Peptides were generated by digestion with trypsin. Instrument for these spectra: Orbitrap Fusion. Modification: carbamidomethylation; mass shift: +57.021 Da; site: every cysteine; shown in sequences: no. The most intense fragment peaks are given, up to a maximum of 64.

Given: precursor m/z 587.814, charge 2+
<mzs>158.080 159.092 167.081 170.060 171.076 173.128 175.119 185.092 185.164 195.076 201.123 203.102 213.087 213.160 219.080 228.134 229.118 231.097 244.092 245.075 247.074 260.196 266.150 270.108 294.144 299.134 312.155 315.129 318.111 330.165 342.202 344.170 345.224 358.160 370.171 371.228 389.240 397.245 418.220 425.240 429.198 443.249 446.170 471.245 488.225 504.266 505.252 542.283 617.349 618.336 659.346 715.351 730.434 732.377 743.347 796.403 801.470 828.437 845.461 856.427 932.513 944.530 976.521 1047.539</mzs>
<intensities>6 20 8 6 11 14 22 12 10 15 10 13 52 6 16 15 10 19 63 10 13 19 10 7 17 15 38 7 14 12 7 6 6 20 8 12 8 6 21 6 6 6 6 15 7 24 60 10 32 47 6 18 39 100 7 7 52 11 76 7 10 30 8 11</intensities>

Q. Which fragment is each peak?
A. 175.119 = y_1; 418.220 = y_3; 505.252 = y_4; 618.336 = y_5; 732.377 = y_6; 845.461 = y_7; 944.530 = y_8; 231.097 = b_2; 330.165 = b_3; 443.249 = b_4; 344.170 = y_2-NH3; 488.225 = y_4-NH3; 715.351 = y_6-NH3; 828.437 = y_7-NH3; 213.087 = b_2-H2O; 312.155 = b_3-H2O; 425.240 = b_4-H2O; 203.102 = a_2; 173.128 = int. TV-CO; 185.164 = int. VL-CO; 201.123 = int. TV; 213.160 = int. VL; 228.134 = int. LN; 159.092 = immonium W

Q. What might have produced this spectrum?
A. ETVLNLSGWR
ID confidence: 0.99
Runners-up: none
Looks chimeric with: GADMALLDEIK (2+), giving 244.092 = b_3; 260.196 = y_2; 389.240 = y_3; 446.170 = b_5; 504.266 = y_4; 617.349 = y_5; 730.434 = y_6; 801.470 = y_7; 932.513 = y_8; 1047.539 = y_9